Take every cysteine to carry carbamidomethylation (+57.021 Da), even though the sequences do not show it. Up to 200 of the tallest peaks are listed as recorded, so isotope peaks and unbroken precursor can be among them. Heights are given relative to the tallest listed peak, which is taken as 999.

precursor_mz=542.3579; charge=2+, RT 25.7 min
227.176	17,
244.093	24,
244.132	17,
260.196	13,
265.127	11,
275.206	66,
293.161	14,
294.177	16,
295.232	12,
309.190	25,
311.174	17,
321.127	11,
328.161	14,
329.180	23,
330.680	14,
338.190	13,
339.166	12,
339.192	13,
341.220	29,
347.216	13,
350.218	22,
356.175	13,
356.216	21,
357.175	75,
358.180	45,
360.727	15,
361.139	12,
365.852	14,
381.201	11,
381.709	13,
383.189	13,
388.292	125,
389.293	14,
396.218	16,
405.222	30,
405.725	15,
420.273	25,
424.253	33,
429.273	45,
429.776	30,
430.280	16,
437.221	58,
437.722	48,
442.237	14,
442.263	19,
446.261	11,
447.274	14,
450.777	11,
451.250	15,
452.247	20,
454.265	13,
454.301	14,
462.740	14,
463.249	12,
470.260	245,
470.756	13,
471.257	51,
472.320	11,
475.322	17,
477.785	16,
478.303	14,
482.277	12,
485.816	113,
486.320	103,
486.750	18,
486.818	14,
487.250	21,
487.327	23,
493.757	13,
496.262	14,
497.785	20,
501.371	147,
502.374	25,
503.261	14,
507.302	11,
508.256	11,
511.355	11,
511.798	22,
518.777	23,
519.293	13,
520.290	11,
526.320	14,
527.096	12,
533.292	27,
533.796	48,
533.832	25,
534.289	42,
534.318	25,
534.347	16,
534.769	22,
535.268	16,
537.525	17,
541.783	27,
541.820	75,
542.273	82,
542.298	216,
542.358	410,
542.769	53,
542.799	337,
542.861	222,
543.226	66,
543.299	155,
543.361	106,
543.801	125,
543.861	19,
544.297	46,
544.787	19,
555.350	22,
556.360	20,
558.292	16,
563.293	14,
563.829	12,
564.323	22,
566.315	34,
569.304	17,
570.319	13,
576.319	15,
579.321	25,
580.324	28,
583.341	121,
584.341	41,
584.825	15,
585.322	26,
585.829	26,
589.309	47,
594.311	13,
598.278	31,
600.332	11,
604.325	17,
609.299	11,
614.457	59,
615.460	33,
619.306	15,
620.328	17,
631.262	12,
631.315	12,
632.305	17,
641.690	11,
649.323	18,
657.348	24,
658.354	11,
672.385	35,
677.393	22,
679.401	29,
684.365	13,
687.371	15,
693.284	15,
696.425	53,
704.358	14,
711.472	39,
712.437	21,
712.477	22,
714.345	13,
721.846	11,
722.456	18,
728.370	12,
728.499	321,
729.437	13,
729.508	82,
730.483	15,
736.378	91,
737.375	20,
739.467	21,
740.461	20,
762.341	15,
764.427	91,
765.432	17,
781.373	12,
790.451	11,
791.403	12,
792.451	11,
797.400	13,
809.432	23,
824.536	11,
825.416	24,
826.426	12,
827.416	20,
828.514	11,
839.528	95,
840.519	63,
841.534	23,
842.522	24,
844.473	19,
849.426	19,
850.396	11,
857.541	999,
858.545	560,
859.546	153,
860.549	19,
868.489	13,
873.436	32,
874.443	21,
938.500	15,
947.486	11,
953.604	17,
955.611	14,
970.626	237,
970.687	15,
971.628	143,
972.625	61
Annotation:
mz,ion
244.09,b2
260.20,y2
329.18,a3
339.17,b3-H2O
357.18,b3
388.29,y3
389.29,y3 isotope
442.26,a4
452.25,b4-H2O
470.26,b4
501.37,y4
502.37,y4 isotope
542.36,p 2+
542.86,p 2+ isotope
543.36,p 2+ 2nd isotope
543.86,p 2+ 3rd isotope
555.35,a5
566.32,b5-NH3
583.34,b5
584.34,b5 isotope
614.46,y5
615.46,y5 isotope
679.40,b6-NH3
696.43,b6
What it could be:
  NELILLKIK | 0.95
Theoretical neutral mass: 1082.7063 Da | Precursor mass error: -4.7 ppm | Bond coverage: 6 of 8 | Observed mass: 1082.701 Da | Order not shown by the fragments: N1-E2, I8-K9

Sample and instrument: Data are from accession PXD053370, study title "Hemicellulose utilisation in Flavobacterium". Source organism: Flavobacterium sp. F52. Recorded for this sample: material: whole cells; medium: minimal A medium with glucose. The proteins underwent trypsin digestion. Instrument = Orbitrap Fusion.